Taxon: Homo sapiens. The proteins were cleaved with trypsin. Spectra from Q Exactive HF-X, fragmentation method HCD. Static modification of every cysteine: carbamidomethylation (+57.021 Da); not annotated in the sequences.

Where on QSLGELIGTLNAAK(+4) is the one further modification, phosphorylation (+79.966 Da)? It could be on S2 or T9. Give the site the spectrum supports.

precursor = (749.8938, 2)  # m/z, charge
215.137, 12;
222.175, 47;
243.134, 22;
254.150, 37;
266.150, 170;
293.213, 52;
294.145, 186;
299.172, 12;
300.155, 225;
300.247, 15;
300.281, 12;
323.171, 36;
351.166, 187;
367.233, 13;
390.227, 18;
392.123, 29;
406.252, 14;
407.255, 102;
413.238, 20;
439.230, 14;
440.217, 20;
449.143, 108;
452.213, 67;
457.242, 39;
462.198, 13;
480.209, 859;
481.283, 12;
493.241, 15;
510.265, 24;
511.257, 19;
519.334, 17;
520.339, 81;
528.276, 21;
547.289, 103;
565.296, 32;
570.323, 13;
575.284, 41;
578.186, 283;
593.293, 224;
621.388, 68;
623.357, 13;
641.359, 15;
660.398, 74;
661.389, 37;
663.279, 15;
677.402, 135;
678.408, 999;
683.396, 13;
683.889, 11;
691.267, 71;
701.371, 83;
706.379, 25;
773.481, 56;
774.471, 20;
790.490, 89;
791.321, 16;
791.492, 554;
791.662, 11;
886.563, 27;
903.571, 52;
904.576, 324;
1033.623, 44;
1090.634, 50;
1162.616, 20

So it is S2: QS(ph)LGELIGTLNAAK(+4). The modification must be on S2, not on T9, to fit y7 at 678.408, y8 at 791.492 and y9 at 904.576.

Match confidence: near certain
Interpreted peaks: 222.18 -> y2 | 293.21 -> y3 | 407.26 -> y4 | 520.34 -> y5 | 621.39 -> y6 | 678.41 -> y7 | 791.49 -> y8 | 904.58 -> y9 | 1033.62 -> y10 | 1090.63 -> y11 | 390.23 -> y4-NH3 | 660.40 -> y7-H2O | 661.39 -> y7-NH3 | 773.48 -> y8-H2O | 774.47 -> y8-NH3 | 886.56 -> y9-H2O | 392.12 -> b3-NH3 | 449.14 -> b4-NH3 | 578.19 -> b5-NH3 | 691.27 -> b6-NH3 | 215.14 -> internal TL | 243.13 -> internal EL | 299.17 -> internal LNA | 300.16 -> internal LGE | 413.24 -> internal LGEL